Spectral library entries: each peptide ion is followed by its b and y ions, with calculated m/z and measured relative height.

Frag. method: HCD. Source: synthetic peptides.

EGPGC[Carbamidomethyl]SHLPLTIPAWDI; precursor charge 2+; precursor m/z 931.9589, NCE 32
132.102 7 y(1)
247.129 7 y(2)
433.208 24 y(3)
601.298 90 y(5)
725.267 16 b(7)
838.351 100 b(8)
1048.488 14 b(10)
1149.536 21 b(11)
1262.620 40 b(12)

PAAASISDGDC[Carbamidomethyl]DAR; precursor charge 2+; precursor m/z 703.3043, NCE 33
169.097 76 b(2)
175.119 9 y(1)
240.134 100 b(3)
246.156 60 y(2)
311.171 42 b(4)
361.183 2 y(3)
398.203 25 b(5)
511.287 2 b(6)
521.214 24 y(4)
598.320 1 b(7)
636.241 2 y(5)
693.262 48 y(6)
713.346 2 b(8)
808.289 20 y(7)
885.395 1 b(10)
895.321 86 y(8)
1008.405 30 y(9)
1095.437 56 y(10)
1160.452 2 b(12)
1166.474 30 y(11)
1237.511 36 y(12)
1308.548 17 y(13)

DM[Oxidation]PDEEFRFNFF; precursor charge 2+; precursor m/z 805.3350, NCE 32
166.086 18 y(1)
263.070 64 b(2)
313.155 30 y(2)
674.304 57 y(10)^2+
722.796 2 b(11)^2+
730.367 15 y(5)
877.436 32 y(6)
1006.478 22 y(7)
1135.521 34 y(8)
1250.548 22 y(9)
1297.515 7 b(10)
1347.600 100 y(10)

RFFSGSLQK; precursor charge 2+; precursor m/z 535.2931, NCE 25
147.113 100 y(1)
275.171 24 y(2)
310.174 26 y(6)^2+
398.211 10 b(7)^2+
462.240 8 b(8)^2+
538.277 10 b(4)
682.331 42 b(6)
795.415 95 b(7)
913.478 12 y(8)
923.473 88 b(8)

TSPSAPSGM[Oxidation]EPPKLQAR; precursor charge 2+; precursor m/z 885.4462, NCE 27
175.119 4 y(1)
189.087 2 b(2)
246.156 4 y(2)
373.172 4 b(4)
374.215 6 y(3)
444.209 8 b(5)
487.299 8 y(4)
571.803 2 y(10)^2+
615.319 2 y(11)^2+
663.845 69 y(12)^2+
699.364 16 y(13)^2+
712.446 4 y(6)
742.880 2 y(14)^2+
791.406 100 y(15)^2+
809.499 38 y(7)
834.922 6 y(16)^2+
938.542 7 y(8)
961.393 5 b(10)
1085.577 3 y(9)
1142.599 3 y(10)
1229.631 5 y(11)
1326.683 50 y(12)
1397.721 3 y(13)
1484.753 2 y(14)
1581.805 1 y(15)
1595.773 2 b(16)

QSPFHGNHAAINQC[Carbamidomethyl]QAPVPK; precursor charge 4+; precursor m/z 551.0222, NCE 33
147.113 13 y(1)
216.098 7 b(2)
220.647 5 y(4)^2+
244.166 100 y(2)
256.166 2 y(5)^2+
343.234 4 y(3)
349.830 1 b(10)^3+
400.210 1 y(7)^2+
425.539 1 b(12)^3+
440.287 24 y(4)
453.204 3 b(8)^2+
460.219 1 b(4)
468.225 3 b(13)^3+
488.723 6 b(9)^2+
511.324 24 y(5)
524.241 15 b(10)^2+
580.783 7 b(11)^2+
581.290 6 y(16)^3+
597.278 1 b(5)
620.285 4 b(17)^3+
637.805 16 b(12)^2+
639.382 16 y(6)
701.834 6 b(13)^2+
781.849 1 b(14)^2+
799.413 13 y(7)
927.472 1 y(8)
1047.475 1 b(10)

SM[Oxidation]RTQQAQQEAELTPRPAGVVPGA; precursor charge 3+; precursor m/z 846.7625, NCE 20
244.129 64 y(3)
343.198 3 y(4)
460.769 1 y(10)^2+
538.251 1 b(9)^2+
602.772 1 b(10)^2+
638.291 1 b(11)^2+
702.812 3 b(12)^2+
759.354 2 b(13)^2+
809.878 4 b(14)^2+
819.378 1 b(7)
920.531 4 y(10)
936.455 1 b(16)^2+
947.436 1 b(8)
1020.500 1 b(18)^2+
1021.579 2 y(11)
1049.011 1 b(19)^2+
1098.545 9 b(20)^2+
1148.079 100 b(21)^2+
1263.706 1 y(13)
1334.743 1 y(14)

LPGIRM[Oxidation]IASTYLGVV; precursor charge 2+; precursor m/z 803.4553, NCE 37
118.086 17 y(1)
211.144 15 b(2)
217.155 49 y(2)
268.166 15 b(3)
274.176 7 y(3)
381.250 6 b(4)
387.260 4 y(4)
399.239 11 b(7)^2+
434.757 63 b(8)^2+
478.273 16 b(9)^2+
528.797 39 b(10)^2+
537.351 9 b(5)
610.329 28 b(11)^2+
684.386 25 b(6)
695.382 6 b(13)^2+
797.470 13 b(7)
868.507 42 b(8)
955.539 28 b(9)
1056.587 100 b(10)
1219.650 80 b(11)
1332.734 10 b(12)
1389.756 41 b(13)

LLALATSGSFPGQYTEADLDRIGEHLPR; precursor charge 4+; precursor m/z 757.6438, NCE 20
227.175 27 b(2)
272.172 1 y(2)
298.213 38 b(3)
411.297 15 b(4)
464.585 1 y(12)^3+
482.334 19 b(5)
489.286 2 y(8)^2+
541.281 3 y(14)^3+
583.381 10 b(6)
595.636 6 y(15)^3+
603.341 2 y(10)^2+
638.322 2 y(16)^3+
660.855 8 y(11)^2+
670.413 6 b(7)
689.680 100 y(18)^3+
696.373 11 y(12)^2+
708.379 2 y(6)
738.703 25 y(19)^3+
760.894 10 y(13)^2+
767.713 8 y(20)^3+
786.721 31 y(21)^3+
811.418 27 y(14)^2+
814.467 6 b(9)
815.731 33 y(22)^3+
821.463 1 y(7)
849.414 58 y(23)^3+
873.093 37 y(24)^3+
892.950 23 y(15)^2+
910.788 11 y(25)^3+
934.467 16 y(26)^3+
956.979 4 y(16)^2+
961.535 5 b(10)
985.490 10 y(17)^2+
1034.016 72 y(18)^2+
1107.551 6 y(19)^2+
1151.067 2 y(20)^2+
1179.577 4 y(21)^2+
1223.093 3 y(22)^2+
1243.668 1 b(13)
1273.617 2 y(23)^2+

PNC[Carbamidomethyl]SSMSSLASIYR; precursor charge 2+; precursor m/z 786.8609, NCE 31
175.119 36 y(1)
212.103 85 b(2)
338.182 7 y(2)
372.134 48 b(3)
459.166 7 b(4)
538.298 40 y(4)
609.336 38 y(5)
722.420 20 y(6)
809.452 57 y(7)
896.484 100 y(8)
1027.524 66 y(9)
1114.556 88 y(10)
1201.588 94 y(11)
1361.619 80 y(12)
1475.662 23 y(13)